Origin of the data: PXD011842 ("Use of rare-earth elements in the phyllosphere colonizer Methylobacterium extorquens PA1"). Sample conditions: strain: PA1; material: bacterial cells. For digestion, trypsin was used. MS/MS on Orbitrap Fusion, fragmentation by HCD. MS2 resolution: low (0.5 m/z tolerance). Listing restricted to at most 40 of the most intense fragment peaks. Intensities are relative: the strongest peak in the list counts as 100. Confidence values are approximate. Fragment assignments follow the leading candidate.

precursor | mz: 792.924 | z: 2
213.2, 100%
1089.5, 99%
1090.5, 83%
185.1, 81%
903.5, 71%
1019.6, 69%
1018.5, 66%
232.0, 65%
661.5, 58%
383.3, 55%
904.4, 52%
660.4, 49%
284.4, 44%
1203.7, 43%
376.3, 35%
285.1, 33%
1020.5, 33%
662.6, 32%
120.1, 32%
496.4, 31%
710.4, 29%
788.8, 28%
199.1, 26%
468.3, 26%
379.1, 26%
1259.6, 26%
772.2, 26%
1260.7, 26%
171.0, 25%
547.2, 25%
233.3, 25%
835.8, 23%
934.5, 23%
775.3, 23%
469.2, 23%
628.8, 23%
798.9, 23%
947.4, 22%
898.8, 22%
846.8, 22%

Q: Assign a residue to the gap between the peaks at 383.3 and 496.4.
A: Delta = 113.1; match: leucine or isoleucine (L/I) (residue mass 113.1).

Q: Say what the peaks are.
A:
  232.0 y2
  547.2 y5
  660.4 y6
  903.5 y8
  1018.5 y9
  1089.5 y10
  1259.6 y12
  213.2 b2
  383.3 b4
  496.4 b5
  185.1 a2
  468.3 a5
  904.4 y8 iso1
  1090.5 y10 iso1
  1260.7 y12 iso1

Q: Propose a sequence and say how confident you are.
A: LVLGIADGWLEADGR
ID confidence: secure

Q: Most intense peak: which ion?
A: Ion b2 is the peak at m/z 213.2: the first 2 residues (LV), charge 1+.